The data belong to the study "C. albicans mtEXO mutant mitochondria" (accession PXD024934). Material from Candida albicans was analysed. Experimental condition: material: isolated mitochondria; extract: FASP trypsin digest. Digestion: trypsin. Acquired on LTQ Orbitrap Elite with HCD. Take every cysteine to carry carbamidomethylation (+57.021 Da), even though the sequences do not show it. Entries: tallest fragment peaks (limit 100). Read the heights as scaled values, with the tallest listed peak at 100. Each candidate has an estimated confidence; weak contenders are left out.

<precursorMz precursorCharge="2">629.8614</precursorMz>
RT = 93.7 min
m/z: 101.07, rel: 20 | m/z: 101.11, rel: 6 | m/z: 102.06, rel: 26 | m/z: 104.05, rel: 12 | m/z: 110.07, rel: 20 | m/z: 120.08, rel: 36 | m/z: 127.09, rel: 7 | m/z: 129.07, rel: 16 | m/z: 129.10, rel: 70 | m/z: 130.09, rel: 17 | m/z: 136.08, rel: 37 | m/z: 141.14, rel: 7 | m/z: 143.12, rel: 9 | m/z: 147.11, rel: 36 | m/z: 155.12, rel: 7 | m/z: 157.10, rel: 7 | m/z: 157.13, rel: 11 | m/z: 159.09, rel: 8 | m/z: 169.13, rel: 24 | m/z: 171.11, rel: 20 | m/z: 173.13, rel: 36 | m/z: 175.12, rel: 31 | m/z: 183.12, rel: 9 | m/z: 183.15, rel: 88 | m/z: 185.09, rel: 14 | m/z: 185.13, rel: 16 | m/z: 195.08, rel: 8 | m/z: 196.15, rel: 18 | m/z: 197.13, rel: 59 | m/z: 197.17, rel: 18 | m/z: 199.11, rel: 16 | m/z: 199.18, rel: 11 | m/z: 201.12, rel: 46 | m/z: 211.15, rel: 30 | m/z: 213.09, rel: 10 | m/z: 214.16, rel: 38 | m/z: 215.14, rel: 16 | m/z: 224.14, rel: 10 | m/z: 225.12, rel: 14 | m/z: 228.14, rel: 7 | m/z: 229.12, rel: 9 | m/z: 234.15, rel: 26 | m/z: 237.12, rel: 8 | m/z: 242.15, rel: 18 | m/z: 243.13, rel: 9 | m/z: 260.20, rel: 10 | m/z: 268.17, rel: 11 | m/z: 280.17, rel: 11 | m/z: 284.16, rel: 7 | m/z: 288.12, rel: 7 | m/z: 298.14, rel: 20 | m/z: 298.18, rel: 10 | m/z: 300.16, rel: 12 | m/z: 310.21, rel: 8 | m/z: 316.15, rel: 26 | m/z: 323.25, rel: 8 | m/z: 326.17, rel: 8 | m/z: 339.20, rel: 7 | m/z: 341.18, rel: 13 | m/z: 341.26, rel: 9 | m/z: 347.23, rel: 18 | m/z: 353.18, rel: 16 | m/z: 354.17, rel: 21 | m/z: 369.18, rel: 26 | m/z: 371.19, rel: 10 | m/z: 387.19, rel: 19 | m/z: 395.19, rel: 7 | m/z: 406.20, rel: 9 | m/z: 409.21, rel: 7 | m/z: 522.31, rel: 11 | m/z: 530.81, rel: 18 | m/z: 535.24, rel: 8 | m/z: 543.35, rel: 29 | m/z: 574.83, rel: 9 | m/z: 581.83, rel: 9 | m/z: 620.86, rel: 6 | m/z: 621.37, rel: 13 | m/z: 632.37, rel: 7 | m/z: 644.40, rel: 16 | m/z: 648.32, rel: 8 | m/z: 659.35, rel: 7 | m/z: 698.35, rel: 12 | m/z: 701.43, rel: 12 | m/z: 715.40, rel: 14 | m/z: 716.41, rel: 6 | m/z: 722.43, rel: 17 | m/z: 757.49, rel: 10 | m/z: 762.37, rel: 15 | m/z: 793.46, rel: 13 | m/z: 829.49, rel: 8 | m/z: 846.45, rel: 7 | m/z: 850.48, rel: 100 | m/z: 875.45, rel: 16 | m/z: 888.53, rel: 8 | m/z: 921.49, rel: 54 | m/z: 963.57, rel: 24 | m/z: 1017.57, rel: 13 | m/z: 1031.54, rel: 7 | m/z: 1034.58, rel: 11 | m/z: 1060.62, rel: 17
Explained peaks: 147.11 is y1, 234.15 is y2, 347.23 is y3, 543.35 is y5, 644.40 is y6, 757.49 is y7, 888.53 is y8, 1017.57 is y9, 242.15 is b2, 371.19 is b3, 129.10 is y1-18, 130.09 is y1-17, 224.14 is b2-18, 225.12 is b2-17, 353.18 is b3-18, 354.17 is b3-17, 698.35 is b6-18, 101.07 is a1, 214.16 is a2, 620.86 is prec-18^2+, 101.11 is imm(K), 102.06 is imm(E), 104.05 is imm(M)
Top candidate: QIEMLTPVLSK
Reliability: 0.99
PTMs: none | Calculated mass: 1257.7003 Da | Mass error: +6.3 ppm | Bonds covered: 8 of 10 | Measured neutral mass: 1257.708 Da